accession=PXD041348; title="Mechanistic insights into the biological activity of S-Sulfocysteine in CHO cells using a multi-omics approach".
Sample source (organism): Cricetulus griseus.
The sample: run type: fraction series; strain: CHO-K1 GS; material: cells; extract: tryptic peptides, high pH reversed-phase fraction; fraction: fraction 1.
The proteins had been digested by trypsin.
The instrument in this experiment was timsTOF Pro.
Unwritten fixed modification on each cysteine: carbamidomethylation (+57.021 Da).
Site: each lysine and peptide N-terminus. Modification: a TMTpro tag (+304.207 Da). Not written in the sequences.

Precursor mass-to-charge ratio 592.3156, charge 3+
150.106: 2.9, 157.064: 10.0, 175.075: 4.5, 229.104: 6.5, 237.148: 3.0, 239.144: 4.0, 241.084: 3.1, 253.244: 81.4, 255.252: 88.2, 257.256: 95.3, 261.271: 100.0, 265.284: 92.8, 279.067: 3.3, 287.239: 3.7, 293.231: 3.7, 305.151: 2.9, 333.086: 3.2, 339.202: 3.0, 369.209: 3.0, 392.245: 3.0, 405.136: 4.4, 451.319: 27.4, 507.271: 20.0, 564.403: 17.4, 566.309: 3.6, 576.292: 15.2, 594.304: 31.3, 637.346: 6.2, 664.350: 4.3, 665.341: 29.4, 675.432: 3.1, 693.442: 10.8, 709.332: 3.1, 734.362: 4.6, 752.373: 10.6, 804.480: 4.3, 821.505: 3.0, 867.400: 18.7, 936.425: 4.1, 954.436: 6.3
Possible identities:
#1 SDSASDSQEIK (very high, 99%)
PTMs: only the fixed ones
Elemental formula: C61[13C]14H125N15[15N]4O29
Monoisotopic mass: 1773.9242 Da
Share of listed intensity explained: 29%
Source protein: Glycylpeptide N-tetradecanoyltransferase (Nmt2, A0A8C2M5F3)
Species: Cricetulus griseus
Order not fixed by the main ion series: none
What each peak is:
150.106: 2.9 ?, 157.064: 10.0 ?, 175.075: 4.5 ?, 229.104: 6.5 ?, 237.148: 3.0 ?, 239.144: 4.0 ?, 241.084: 3.1 ?, 253.244: 81.4 ?, 255.252: 88.2 ?, 257.256: 95.3 ?, 261.271: 100.0 ?, 265.284: 92.8 ?, 279.067: 3.3 ?, 287.239: 3.7 ?, 293.231: 3.7 ?, 305.151: 2.9 ?, 333.086: 3.2 ?, 339.202: 3.0 ?, 369.209: 3.0 ?, 392.245: 3.0 b1+, 405.136: 4.4 ?, 451.319: 27.4 y1+, 507.271: 20.0 b2+, 564.403: 17.4 y2+, 566.309: 3.6 a3+, 576.292: 15.2 b3-H2O+, 594.304: 31.3 b3+, 637.346: 6.2 a4+, 664.350: 4.3 ?, 665.341: 29.4 b4+, 675.432: 3.1 y3-H2O+, 693.442: 10.8 y3+, 709.332: 3.1 ?, 734.362: 4.6 b5-H2O+, 752.373: 10.6 b5+, 804.480: 4.3 y4-NH3+, 821.505: 3.0 y4+, 867.400: 18.7 b6+, 936.425: 4.1 b7-H2O+, 954.436: 6.3 b7+